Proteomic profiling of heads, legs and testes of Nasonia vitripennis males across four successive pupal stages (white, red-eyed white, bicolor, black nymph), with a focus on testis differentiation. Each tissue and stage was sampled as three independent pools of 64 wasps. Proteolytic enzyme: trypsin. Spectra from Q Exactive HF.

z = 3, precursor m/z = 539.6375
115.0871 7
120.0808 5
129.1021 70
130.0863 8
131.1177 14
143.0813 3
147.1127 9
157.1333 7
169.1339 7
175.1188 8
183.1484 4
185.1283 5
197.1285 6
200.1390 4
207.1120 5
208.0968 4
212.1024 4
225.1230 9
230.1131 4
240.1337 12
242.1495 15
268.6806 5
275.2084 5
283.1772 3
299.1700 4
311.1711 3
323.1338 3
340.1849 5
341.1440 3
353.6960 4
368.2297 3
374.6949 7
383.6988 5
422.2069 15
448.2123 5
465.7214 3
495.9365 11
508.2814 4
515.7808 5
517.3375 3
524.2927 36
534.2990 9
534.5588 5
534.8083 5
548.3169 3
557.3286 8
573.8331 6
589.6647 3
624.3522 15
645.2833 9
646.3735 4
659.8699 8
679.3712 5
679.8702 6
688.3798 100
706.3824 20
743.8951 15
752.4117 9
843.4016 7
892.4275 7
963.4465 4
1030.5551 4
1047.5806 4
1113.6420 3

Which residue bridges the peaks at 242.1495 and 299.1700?
Delta = 57.0205; match: glycine (G) (residue mass 57.0215).

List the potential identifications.
IQGATVPISHARPNR
Reliability: confident
Also possible: n/a

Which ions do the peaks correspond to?
169.13 is int(VP-CO), 175.12 is y1+, 197.13 is int(VP), 212.10 is int(PN), 225.12 is b2-NH3+, 230.11 is int(GAT), 242.15 is b2+, 299.17 is b3+, 515.78 is y9-NH3++, 524.29 is y9++, 573.83 is y10++, 624.35 is y11++, 659.87 is y12++, 679.37 is y13-H2O++, 679.87 is y13-NH3++, 688.38 is y13++, 743.90 is y14-NH3++, 752.41 is y14++, 1030.56 is y9-NH3+, 1047.58 is y9+

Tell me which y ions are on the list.
y1, y9, y10, y11, y12, y13 and y14.